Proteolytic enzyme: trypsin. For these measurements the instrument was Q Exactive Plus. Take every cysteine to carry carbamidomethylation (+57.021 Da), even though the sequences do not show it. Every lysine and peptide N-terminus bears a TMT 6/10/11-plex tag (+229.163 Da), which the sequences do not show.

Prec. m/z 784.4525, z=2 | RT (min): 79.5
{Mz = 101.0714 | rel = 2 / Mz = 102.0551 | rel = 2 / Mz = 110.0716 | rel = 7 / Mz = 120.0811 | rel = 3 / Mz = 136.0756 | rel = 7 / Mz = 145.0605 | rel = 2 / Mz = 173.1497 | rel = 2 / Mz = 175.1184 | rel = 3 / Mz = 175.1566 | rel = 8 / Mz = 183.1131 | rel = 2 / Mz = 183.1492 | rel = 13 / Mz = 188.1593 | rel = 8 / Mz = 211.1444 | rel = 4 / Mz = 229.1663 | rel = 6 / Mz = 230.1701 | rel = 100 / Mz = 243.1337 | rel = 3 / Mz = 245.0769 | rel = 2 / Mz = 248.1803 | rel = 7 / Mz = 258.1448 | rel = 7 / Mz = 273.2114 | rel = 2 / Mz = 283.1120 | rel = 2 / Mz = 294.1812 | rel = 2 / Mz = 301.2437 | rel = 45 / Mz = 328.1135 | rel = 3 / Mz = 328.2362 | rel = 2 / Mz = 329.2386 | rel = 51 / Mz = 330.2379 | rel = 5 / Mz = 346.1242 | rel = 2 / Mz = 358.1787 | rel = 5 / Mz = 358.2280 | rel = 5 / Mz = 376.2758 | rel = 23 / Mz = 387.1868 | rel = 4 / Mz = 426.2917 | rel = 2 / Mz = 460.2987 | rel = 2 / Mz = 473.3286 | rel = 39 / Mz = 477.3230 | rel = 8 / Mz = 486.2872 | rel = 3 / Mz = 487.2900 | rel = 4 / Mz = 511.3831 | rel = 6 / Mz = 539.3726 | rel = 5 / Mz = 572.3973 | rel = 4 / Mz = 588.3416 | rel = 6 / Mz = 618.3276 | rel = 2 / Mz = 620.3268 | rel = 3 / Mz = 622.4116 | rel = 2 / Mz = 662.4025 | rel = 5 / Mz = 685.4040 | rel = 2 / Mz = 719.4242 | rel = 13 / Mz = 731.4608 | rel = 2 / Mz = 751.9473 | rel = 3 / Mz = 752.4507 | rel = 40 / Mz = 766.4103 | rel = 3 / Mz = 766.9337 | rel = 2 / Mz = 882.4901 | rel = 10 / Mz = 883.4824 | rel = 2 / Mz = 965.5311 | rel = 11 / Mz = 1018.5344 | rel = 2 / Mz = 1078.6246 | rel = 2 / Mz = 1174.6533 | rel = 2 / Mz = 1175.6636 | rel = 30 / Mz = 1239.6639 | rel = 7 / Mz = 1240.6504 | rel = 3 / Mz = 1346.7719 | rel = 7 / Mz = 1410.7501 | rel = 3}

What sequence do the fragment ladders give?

Neutral precursor mass: 1566.890 Da, from m/z 784.4525 at charge 2+.

y ions, from the C-terminus, starting at water plus a proton (19.018):
y1 376.2758: +357.2580 = K(+229.16)
y2 477.3230: +101.0472 = T
y4 662.4025: +185.0795 = maybe A + N, or G + Q; order not shown
y5 719.4242: +57.0217 = G
y6 882.4901: +163.0659 = Y
y 1239.6639: +357.1738 = residues left unassigned
Taking the last y ion from MH+ leaves 328.23 = V with the terminal +229.16

b series read N-terminus first; origin at a proton (1.007):
b1 329.2386: +328.2313 = V with the terminal +229.16
b2 426.2917: +97.0531 = P
b3 539.3726: +113.0809 = L/I

From b 539.3726, y 882.4901 and the neutral mass: 147.04 = M(+15.99)

The steps fix VPLM(+15.99)YG[185.0795 Da]TK, where a mass stands for residues that they leave open. I and L are not distinguished.

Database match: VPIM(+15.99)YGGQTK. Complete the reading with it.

Gap 185.0795 -> GQ (185.080)
The whole peptide comes to 1566.885 Da, against 1566.890 measured.

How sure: confident, 99%
Peak annotations: 376.28 [y1] | 477.32 [y2] | 662.40 [y4] | 719.42 [y5] | 882.49 [y6] | 1239.66 [y9] | 329.24 [b1] | 426.29 [b2] | 539.37 [b3] | 460.30 [y2-NH3] | 965.53 [y7-CH4SO] | 1175.66 [y9-CH4SO] | 622.41 [b4-CH4SO] | 301.24 [a1] | 511.38 [a3] | 752.45 [parent-CH4SO 2+] | 358.18 [internal PIM(+15.99)] | 101.07 [imm Q] | 136.08 [imm Y] | 230.17 [whole tag]